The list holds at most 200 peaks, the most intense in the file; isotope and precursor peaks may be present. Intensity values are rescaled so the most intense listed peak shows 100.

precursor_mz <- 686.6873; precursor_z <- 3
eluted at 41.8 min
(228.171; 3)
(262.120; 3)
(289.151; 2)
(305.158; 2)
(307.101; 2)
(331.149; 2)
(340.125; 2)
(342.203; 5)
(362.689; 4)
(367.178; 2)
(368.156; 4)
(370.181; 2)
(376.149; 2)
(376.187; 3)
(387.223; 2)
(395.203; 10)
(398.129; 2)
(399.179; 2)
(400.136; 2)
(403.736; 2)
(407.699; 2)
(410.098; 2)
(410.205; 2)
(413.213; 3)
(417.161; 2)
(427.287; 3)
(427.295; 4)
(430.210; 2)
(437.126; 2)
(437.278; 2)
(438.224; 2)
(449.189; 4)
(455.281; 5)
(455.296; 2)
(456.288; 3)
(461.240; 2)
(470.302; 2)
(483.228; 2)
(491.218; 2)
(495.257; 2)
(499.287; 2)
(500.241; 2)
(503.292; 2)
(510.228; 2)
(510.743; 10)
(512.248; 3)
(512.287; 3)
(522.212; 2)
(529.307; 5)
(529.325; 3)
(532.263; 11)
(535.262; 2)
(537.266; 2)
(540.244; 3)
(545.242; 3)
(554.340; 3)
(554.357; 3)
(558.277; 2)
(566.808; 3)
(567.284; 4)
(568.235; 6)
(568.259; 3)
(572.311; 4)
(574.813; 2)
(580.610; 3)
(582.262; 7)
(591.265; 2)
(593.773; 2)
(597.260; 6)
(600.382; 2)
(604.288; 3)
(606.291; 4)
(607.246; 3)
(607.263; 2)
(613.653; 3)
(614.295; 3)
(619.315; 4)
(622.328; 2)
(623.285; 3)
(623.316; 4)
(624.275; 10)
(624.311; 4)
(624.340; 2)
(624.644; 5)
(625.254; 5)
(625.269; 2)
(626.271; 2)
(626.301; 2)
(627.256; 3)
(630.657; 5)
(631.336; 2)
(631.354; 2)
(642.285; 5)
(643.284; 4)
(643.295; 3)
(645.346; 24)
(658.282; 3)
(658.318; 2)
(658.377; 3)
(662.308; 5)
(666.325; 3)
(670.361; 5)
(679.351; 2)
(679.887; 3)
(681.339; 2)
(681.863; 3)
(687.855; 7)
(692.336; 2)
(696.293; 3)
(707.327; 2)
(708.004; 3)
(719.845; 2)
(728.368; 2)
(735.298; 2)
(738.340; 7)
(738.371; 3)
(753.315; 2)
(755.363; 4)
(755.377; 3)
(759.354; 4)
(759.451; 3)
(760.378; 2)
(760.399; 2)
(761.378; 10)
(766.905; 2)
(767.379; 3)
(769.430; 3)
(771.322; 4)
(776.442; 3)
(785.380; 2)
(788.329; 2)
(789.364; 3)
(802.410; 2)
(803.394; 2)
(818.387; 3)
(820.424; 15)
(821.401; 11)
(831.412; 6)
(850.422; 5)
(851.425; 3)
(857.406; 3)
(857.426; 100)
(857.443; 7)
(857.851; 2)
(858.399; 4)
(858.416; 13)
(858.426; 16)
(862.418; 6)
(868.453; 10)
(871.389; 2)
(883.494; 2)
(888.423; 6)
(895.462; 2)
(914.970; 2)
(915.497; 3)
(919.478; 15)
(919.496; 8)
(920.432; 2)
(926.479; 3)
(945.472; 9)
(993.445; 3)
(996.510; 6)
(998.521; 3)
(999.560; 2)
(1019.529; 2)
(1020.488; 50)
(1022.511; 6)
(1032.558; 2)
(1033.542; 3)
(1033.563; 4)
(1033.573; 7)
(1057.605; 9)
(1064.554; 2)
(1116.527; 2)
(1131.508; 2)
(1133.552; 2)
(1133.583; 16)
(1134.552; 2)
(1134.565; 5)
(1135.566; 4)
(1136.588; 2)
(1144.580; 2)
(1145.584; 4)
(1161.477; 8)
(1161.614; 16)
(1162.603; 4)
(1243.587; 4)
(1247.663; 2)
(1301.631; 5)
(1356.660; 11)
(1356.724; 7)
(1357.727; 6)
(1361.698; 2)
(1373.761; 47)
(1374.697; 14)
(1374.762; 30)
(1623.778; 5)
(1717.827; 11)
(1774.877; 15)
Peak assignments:
y3 +YGR 395.203
y4 +H 532.263
y5 +L 645.346
y6 +D 760.378
y7 +P 857.426
y8 +Y 1020.488
y8++ 510.743
y9 +I 1133.583
y9++ 567.284
y16 1717.827
b9 755.363
b9-NH3 738.340
YPD internal 376.149
Call: AVIGGEGNGGIIYPDLHYGR
Match confidence: high, 90%
Modified residues: none
Calculated mass: 2057.0330 Da
Bonds covered: 9 of 19
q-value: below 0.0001
From protein: Phosphoglucosamine mutase (glmM, A0A3M7TDI4)
Protein's organism: Chryseobacterium nematophagum
Order not shown by the fragments: A1-G4, G5-G9, G10-I11, Y18-R20

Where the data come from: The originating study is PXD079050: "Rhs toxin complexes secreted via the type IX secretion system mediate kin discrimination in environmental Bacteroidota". The sample comes from Chryseobacterium nematophagum. Proteins were digested with trypsin. Acquired on timsTOF HT.